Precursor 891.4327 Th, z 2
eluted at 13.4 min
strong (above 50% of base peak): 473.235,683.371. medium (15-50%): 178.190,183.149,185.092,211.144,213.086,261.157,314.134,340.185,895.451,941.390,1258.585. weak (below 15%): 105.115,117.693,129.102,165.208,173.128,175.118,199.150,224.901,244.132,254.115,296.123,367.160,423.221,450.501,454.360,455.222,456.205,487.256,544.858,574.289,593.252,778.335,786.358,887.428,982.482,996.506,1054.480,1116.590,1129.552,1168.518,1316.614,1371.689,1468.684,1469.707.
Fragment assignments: 129.102 (y(1)-H2O) | 183.149 (int PI-CO) | 185.092 (a(2)) | 211.144 (int PI) | 213.086 (b(2)) | 244.132 (y(2)-NH3) | 261.157 (y(2)) | 296.123 (b(3)-H2O) | 314.134 (b(3)) | 340.185 (int PIE) | 423.221 (int PDPL) | 455.222 (y(4)-H2O) | 456.205 (y(4)-NH3) | 473.235 (y(4)) | 487.256 (int PIEF) | 574.289 (int PIEFS) | 683.371 (y(6)) | 895.451 (y(8)) | 982.482 (y(9)) | 1129.552 (y(10)) | 1258.585 (y(11)) | 1371.689 (y(12))
Ranking:
  DPTPIEFSPDPLPDNK	99%
Modified residues: none
Elemental formula: C80H120N18O28
Error: -0.6 ppm
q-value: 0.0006
Measured neutral mass: 1780.851 Da
Residues the ladder does not order: D1-P2, P9-D10, P11-L12, P13-D14, N15-K16

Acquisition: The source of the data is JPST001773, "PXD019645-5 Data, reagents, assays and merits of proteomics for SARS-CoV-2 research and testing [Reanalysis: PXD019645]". The protease used was trypsin. Spectra were acquired on Orbitrap Fusion Lumos.